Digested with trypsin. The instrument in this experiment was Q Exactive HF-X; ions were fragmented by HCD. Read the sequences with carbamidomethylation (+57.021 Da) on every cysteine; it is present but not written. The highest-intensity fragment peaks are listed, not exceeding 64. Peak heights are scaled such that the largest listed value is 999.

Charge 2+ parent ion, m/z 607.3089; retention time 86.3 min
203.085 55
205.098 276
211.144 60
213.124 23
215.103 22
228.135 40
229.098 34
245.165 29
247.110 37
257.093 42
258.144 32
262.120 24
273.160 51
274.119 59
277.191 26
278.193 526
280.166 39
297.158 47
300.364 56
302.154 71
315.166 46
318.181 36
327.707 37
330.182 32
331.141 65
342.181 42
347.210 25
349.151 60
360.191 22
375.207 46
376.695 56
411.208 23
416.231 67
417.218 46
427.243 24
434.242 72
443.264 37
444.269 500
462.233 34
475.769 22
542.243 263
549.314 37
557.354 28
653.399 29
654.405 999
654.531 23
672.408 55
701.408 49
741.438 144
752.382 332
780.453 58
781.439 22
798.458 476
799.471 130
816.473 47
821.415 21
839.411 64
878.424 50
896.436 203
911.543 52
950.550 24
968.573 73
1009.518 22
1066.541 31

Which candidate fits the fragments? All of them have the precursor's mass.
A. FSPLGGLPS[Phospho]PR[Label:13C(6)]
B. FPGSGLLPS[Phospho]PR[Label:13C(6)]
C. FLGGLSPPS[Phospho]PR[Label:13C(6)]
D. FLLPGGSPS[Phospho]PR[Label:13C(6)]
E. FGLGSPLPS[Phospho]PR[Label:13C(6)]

E, which is FGLGSPLPS[Phospho]PR[Label:13C(6)]. In terms of matched b and y ions, the counts are 3 for A, 4 for B, 7 for C, 3 for D and 12 for E.

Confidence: 0.99
Marked peaks:
mz,ion
205.098,b2
211.144,internal PL
228.135,internal GLG
258.144,internal LGS
278.193,y2
315.166,internal GLGS
318.181,b3
327.707,y6-H3PO4^2
347.210,y3-H3PO4
375.207,b4
376.695,y6^2
411.208,y7-H2O^2
434.242,a5
444.269,y4-H3PO4
462.233,b5
542.243,y4
557.354,y5-H3PO4
654.405,y6-H3PO4
741.438,y7-H3PO4
752.382,y6
798.458,y8-H3PO4
839.411,y7
878.424,y8-H2O
896.436,y8
911.543,y9-H3PO4
1009.518,y9
1066.541,y10